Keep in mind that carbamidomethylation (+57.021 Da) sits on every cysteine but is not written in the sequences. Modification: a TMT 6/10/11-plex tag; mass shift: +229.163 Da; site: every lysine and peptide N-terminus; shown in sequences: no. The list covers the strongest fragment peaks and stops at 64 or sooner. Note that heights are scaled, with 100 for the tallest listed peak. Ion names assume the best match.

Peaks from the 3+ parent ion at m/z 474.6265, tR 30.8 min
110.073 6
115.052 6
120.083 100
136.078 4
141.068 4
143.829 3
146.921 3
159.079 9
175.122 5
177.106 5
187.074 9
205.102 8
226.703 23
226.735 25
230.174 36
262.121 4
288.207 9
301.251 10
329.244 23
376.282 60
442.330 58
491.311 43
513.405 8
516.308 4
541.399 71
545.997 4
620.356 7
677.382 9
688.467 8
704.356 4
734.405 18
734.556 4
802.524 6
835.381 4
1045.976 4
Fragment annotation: 115.052 int. GG; 120.083 imm. F; 159.079 int. GE-CO; 177.106 int. FG-CO; 187.074 int. GE; 205.102 int. FG; 230.174 intact tag; 262.121 int. FGG; 301.251 a1; 329.244 b1; 376.282 y1; 442.330 b2; 491.311 y2; 513.405 a3; 541.399 b3; 620.356 y3; 677.382 y4; 688.467 b4; 734.405 y5; 802.524 b6
Rank 1: VLVFGGEDK
Estimated confidence: 0.99
Chemical formula: C60[13C]8H110N12[15N]2O18; Precursor error: +17.2 ppm; Intensity explained: 82%; Observed mass: 1420.858 Da

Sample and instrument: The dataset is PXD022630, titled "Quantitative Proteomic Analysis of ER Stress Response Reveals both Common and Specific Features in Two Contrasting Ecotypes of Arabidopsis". The analysed material came from Arabidopsis thaliana. Sample conditions: material: whole seedlings. The digesting enzyme was trypsin. MS/MS on Q Exactive, fragmentation by HCD.